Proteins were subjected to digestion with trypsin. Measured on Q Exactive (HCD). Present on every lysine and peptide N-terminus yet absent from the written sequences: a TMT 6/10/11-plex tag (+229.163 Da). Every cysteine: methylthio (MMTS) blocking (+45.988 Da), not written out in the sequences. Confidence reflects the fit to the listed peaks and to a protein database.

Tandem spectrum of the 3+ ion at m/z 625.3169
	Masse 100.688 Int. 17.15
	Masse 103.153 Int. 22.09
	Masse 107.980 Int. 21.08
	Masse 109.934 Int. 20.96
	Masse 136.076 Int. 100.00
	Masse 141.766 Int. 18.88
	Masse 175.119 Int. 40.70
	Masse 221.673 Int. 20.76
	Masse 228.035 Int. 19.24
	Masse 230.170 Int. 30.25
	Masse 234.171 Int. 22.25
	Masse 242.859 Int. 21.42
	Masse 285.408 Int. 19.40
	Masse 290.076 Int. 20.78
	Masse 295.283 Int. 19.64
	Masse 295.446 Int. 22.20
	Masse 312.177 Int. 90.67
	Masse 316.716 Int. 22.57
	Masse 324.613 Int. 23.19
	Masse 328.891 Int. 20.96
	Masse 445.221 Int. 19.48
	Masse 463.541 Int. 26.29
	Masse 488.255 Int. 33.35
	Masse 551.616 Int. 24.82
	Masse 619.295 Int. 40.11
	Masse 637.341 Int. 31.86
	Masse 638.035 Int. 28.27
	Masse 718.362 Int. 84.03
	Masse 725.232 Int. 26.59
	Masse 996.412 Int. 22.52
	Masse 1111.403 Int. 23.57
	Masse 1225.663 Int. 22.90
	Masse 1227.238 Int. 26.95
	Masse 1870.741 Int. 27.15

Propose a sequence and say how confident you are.
EEMVYELNPLDHR (firm, 99%)

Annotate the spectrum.
y1 +R at 175.119, y2 +H at 312.177, y5 +PLD at 637.341, b2 +EE at 488.255, b3 +M at 619.295, b4 +V at 718.362, Y immonium at 136.076, tag ion at 230.170

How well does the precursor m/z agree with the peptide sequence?
The error is +2.4 ppm relative to the theoretical m/z of 625.3154.

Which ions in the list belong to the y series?
y1, y2 and y5.

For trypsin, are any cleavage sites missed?
No site was missed.

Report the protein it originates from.
Uncharacterized protein (LOC127488891, G1SS91), residues 941 to 953.